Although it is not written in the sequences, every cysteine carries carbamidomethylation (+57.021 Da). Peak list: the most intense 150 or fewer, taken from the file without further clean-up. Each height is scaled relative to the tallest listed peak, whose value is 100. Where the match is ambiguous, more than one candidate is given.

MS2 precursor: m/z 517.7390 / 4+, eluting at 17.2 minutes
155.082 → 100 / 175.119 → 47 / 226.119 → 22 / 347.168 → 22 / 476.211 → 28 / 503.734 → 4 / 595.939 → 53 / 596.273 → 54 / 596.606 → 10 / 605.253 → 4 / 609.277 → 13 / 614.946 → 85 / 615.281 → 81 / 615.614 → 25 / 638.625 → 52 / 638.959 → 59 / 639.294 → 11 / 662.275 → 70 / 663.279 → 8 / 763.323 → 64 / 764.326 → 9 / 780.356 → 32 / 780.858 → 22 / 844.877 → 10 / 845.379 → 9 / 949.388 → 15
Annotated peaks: y1+ = 175.119; y3+ = 347.168; y4+ = 476.211; y5+ = 605.253; y6+ = 662.275; y7+ = 763.323; y9+ = 949.388; y15++ = 780.356; y16++ = 844.877; y17+++ = 595.939; y18+++ = 614.946; y19+++ = 638.625; b2+ = 155.082; b3+ = 226.119; y17+++ M+1 = 596.273; y17+++ M+2 = 596.606; y18+++ M+1 = 615.281; y18+++ M+2 = 615.614; y19+++ M+1 = 638.959; y19+++ M+2 = 639.294; y6+ M+1 = 663.279; y7+ M+1 = 764.326; y15++ M+1 = 780.858; y16++ M+1 = 845.379
Assignment: GPAGPQ[Deamidated]GPRGDKGETGEQ[Deamidated]GDR
Reliability: confident, 98%
Mods: deamidation on Q6 and deamidation on Q18; Chemical formula: C82H130N28O35; Precursor mass error: +0.8 ppm; Bond coverage: 12 of 20; Organism: Homo sapiens; Order not fixed by the main ion series: G1-P2, G7-K12, G13-E14, G19-D20

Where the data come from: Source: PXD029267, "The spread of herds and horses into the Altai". The material is from Homo sapiens. Sample conditions: material: dental calculus (ancient). The peptides result from digestion with trypsin. Instrument for these spectra: Q Exactive HF.